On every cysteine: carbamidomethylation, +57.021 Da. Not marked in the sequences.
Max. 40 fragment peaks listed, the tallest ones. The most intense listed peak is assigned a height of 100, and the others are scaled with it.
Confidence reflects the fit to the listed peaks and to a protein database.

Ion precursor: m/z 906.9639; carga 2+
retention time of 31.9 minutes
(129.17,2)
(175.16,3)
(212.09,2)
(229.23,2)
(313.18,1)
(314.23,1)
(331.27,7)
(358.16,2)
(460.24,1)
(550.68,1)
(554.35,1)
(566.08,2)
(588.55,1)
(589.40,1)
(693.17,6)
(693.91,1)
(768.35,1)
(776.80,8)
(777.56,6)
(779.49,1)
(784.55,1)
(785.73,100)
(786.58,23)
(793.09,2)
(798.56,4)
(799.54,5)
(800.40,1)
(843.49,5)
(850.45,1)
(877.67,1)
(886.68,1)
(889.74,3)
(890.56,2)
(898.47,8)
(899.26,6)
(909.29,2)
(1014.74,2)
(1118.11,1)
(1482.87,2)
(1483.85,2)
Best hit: KDPNVENLQSIEDRR [90%]
Calculated monoisotopic mass: 1811.9126 Da; Intensity explained: 50%; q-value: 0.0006; Protein match: Succinate dehydrogenase [ubiquinone] iron-sulfur subunit, mitochondrial (TGME49_215280, A0A125YH79); Position in protein: 205-219; Species: Toxoplasma gondii; Observed mass: 1811.913 Da; Residues the ladder does not order: K1-D2, P3-D13
Peak identities:
ion	m/z
y1	175.16
y2	331.27
y13 2+	785.73

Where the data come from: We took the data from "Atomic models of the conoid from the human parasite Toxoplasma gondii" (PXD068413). The sample material stems from Toxoplasma gondii. Enzyme: trypsin. For these measurements the instrument was Orbitrap Eclipse. Fragment m/z values are accurate only to about 0.5.